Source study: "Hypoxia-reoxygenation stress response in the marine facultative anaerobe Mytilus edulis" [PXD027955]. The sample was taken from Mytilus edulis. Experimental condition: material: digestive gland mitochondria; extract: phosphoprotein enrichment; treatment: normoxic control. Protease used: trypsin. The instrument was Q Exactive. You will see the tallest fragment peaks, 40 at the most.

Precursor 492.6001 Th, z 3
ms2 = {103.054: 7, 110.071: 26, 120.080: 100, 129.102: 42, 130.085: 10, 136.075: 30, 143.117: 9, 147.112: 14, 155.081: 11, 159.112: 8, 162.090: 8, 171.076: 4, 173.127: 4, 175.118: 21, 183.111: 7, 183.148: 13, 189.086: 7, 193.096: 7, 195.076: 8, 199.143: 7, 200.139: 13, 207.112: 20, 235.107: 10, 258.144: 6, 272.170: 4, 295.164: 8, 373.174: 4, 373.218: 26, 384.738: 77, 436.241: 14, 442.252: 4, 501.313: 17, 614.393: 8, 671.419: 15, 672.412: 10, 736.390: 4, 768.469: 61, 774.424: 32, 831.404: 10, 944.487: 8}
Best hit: FSTSGLDPGIKPTR (0.99)
Modified residues: none
Molecular formula: C65H106N18O21
Theoretical neutral mass: 1474.7780 Da
Intensity explained: 56%
Taxon: Mytilus edulis
Stretches of unproven order: F1-S2, T3-L6, P12-T13
Fragment annotation: 120.080 imm F, 384.738 y7++, 768.469 y7, 373.218 y3, 175.118 y1, 207.112 a2, 501.313 y4, 671.419 y6, 155.081 int PG, 235.107 b2, 614.393 y5, 189.086 int ST, 258.144 int SGL, 171.076 int ST-H2O, 442.252 y8++